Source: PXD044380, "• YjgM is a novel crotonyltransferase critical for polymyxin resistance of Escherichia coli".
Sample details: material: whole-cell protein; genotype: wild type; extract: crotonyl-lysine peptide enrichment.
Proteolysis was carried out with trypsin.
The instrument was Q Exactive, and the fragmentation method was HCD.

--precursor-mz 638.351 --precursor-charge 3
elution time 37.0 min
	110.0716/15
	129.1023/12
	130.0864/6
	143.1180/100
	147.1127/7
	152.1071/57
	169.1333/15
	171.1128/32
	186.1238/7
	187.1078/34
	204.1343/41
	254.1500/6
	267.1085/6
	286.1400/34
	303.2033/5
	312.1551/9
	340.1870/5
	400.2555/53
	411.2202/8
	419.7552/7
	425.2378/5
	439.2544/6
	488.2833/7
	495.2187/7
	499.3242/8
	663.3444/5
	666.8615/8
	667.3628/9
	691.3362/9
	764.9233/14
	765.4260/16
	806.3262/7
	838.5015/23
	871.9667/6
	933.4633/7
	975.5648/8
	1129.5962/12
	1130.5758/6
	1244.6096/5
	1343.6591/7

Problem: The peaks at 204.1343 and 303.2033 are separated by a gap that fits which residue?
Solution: The observed gap, 99.0690, agrees with the residue mass of valine (V), 99.0684.

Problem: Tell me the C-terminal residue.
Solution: Lysine, symbol K.

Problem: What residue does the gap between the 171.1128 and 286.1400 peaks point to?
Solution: A residue mass of 115.0269, that of aspartate (D), matches the observed gap of 115.0272.

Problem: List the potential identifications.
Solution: GLDVK[Crotonyl]DLEHPIEVPVGK
Posterior probability: 99%
Other candidates: n/a

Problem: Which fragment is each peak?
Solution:
143.1180 a(2)
152.1071 y(3)++
400.2555 y(4)
204.1343 y(2)
286.1400 b(3)
187.1078 y(2)-NH3
171.1128 b(2)
838.5015 y(8)
765.4260 y(13)++ iso1
110.0716 imm. H
764.9233 y(13)++
129.1023 y(1)-H2O
667.3628 y(12)++ iso1
312.1551 int(K[Crotonyl]D)
666.8615 y(12)++
499.3242 y(5)
975.5648 y(9)
495.2187 int(DLEH)
488.2833 y(9)++
186.1238 y(2)-H2O
147.1127 y(1)
419.7552 y(8)++
254.1500 int(PVG)
871.9667 y(15)++
130.0864 y(1)-NH3
439.2544 int(PIEV)
267.1085 int(EH)
303.2033 y(3)
425.2378 int(K[Crotonyl]DL)
340.1870 int(PIE)

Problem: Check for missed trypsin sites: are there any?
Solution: Zero missed sites.

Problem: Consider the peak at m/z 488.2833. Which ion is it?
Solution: Identity of m/z 488.2833: y(9)++ - the last 9 residues (HPIEVPVGK), charge 2+.

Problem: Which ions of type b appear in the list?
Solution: b2 and b3.

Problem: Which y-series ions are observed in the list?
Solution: y1, y2, y3, y4, y5, y8, y9, y12, y13 and y15.